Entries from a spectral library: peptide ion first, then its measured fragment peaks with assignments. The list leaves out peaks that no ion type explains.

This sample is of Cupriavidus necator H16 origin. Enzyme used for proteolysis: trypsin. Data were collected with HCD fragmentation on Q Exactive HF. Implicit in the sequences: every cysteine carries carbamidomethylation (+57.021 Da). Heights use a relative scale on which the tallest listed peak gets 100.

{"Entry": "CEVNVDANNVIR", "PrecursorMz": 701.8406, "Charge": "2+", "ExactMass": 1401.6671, "peak_list": {"133.0432": [22, "a1"], "175.1192": [16, "y1"], "186.1236": [4, "VN-CO internal"], "214.1189": [10, "VN internal"], "262.0858": [47, "a2"], "272.0700": [6, "b2-H2O"], "288.2029": [8, "y2"], "290.0806": [100, "b2"], "361.1542": [10, "a3"], "371.1374": [5, "b3-H2O"], "387.2710": [4, "y3"], "389.1490": [33, "b3"], "486.1638": [4, "b4-NH3"], "501.3148": [5, "y4"], "503.1919": [13, "b4"], "585.2330": [4, "b5-NH3"], "602.2596": [8, "b5"], "615.3577": [9, "y5"], "686.3947": [33, "y6"], "692.8356": [4, "precursor-H2O 2+"], "693.3340": [5, "precursor-NH3 2+"], "784.3950": [4, "y7-NH3"], "801.4219": [80, "y7"], "900.4899": [31, "y8"], "997.5082": [7, "y9-NH3"], "1014.5331": [77, "y9"], "1096.5765": [6, "y10-NH3"], "1113.6018": [48, "y10"], "1242.6421": [3, "y11"]}}
Confidence in the match: confident

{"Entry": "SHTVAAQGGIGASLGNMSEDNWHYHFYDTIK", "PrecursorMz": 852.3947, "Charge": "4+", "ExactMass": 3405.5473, "peak_list": {"361.2442": [15, "y3"], "376.6877": [11, "b8 2+"], "405.1985": [17, "b9 2+"], "425.2142": [10, "b4"], "461.7408": [11, "b10 2+"], "476.2732": [8, "y4"], "490.2512": [20, "b11 2+"], "496.2508": [15, "b5"], "560.2810": [10, "b13-H2O 2+"], "567.2880": [19, "b6"], "639.3361": [8, "y5"], "695.3473": [21, "b7"], "752.3691": [11, "b8"], "762.3553": [7, "y11 2+"], "786.4041": [12, "y6"], "791.3790": [8, "b9-H2O"], "809.3902": [89, "b9"], "922.4749": [27, "b10"], "923.4675": [28, "y7"], "927.9080": [30, "y14 2+"], "979.4961": [14, "b11"], "993.4274": [19, "y15 2+"], "1070.4475": [17, "y17-NH3 2+"], "1078.9602": [100, "y17 2+"], "1086.5272": [17, "y8"], "1119.5547": [19, "b13-H2O"], "1135.5023": [22, "y18 2+"], "1137.5692": [9, "b13"], "1170.5048": [10, "y19-NH3 2+"], "1179.0179": [32, "y19 2+"], "1214.5364": [8, "y20 2+"], "1223.5850": [16, "y9"], "1243.0480": [37, "y21 2+"], "1523.7096": [7, "y11"]}}
Confidence in the match: confident